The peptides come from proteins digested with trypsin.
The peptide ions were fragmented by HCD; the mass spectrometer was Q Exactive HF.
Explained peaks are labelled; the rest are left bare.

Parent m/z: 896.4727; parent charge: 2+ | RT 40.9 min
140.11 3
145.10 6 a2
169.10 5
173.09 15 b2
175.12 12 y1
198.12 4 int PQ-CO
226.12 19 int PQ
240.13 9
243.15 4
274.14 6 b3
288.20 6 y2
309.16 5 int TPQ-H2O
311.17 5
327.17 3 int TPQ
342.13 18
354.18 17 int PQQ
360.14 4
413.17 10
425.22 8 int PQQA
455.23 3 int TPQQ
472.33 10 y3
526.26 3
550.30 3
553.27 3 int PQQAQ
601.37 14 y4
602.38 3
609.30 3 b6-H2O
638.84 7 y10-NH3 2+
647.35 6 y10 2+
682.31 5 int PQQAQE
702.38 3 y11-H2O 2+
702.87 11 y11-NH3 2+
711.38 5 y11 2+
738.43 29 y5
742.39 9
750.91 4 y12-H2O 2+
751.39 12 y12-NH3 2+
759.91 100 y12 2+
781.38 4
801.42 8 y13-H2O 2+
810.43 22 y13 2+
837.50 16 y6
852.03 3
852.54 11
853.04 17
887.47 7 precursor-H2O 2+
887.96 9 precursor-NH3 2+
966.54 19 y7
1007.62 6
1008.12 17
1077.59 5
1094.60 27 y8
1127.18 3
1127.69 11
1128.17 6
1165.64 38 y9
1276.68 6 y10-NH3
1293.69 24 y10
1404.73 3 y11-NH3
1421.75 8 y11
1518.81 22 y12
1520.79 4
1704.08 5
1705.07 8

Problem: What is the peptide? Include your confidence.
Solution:
  TATPQQAQEVHEK(+56.03)LR [very likely, 90%]

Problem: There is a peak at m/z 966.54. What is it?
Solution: Ion: y7. m/z: 966.54. Corresponds to the last 7 residues (EVHEKLR), charge 1+.

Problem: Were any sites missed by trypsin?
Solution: No site was missed.

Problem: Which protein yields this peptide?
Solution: Triosephosphate isomerase (TPI1, P60174), residues 176 to 190.

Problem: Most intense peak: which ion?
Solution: Identity of m/z 759.91: y12 2+ - the last 12 residues (PQQAQEVHEKLR), charge 2+.